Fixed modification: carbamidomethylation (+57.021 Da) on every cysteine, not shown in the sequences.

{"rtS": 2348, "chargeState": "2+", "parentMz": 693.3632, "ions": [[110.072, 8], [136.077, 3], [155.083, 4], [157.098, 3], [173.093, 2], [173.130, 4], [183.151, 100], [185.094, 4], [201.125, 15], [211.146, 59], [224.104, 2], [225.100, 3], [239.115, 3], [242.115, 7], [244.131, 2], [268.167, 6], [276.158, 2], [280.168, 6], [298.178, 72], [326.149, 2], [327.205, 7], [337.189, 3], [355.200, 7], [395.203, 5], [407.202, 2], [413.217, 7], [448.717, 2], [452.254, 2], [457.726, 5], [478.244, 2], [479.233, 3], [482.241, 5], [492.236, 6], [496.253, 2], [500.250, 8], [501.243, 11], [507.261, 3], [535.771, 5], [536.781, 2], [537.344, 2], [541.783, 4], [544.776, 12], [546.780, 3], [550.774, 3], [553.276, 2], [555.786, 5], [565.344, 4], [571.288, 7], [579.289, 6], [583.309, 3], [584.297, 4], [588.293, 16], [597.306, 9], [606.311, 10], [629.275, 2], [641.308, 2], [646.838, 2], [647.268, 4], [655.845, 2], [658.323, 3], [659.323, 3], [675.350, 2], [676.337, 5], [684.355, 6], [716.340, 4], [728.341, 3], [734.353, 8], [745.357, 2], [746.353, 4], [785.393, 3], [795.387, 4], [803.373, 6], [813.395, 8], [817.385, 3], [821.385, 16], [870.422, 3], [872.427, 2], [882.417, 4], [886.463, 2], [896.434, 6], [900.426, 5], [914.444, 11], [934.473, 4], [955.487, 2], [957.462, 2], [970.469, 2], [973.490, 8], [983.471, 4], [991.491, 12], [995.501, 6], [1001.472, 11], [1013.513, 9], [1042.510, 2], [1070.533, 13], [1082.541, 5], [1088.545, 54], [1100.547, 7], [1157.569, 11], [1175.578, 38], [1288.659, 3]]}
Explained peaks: 276.158 y3, 413.217 y4, 500.250 y5, 571.288 y6, 734.353 y7, 821.385 y8, 934.473 y9, 991.491 y10, 496.253 y10²⁺, 1088.545 y11, 544.776 y11²⁺, 1175.578 y12, 588.293 y12²⁺, 1288.659 y13, 211.146 b2, 298.178 b3, 452.254 b5, 565.344 b6, 555.786 b11²⁺, 606.311 b12²⁺, 655.845 b13²⁺, 157.098 y2-H2O, 395.203 y4-H2O, 482.241 y5-H2O, 553.276 y6-H2O, 716.340 y7-H2O, 803.373 y8-H2O, 1070.533 y11-H2O, 535.771 y11-H2O²⁺, 1157.569 y12-H2O, 579.289 y12-H2O²⁺, 280.168 b3-H2O, 955.487 b10-H2O, 546.780 b11-H2O²⁺, 597.306 b12-H2O²⁺, 646.838 b13-H2O²⁺, 183.151 a2, 537.344 a6, 684.355 p-H2O²⁺, 155.083 PG internal, 173.130 IS-CO internal, 185.094 SP internal, 201.125 IS internal, 224.104 SPG-H2O internal, 225.100 SH internal, 239.115 HT internal, 242.115 SPG internal, 268.167 PGL internal, 326.149 SHT internal, 355.200 ISPG internal, 110.072 H immonium, 136.077 Y immonium
Likeliest peptide: PISPGLSYASHTVG
Probability correct: 99%
Modified residues: none
Formula: C62H96N16O20
Theoretical neutral mass: 1384.6987 Da
Matched intensity: 75%
Cleavages seen: 13 of 13
Protein: Coiled-coil domain-containing protein 6 (CCDC6, Q16204)
Organism: Homo sapiens
Order not fixed by the main ion series: none

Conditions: Sample species: Homo sapiens. Fragmentation used: HCD.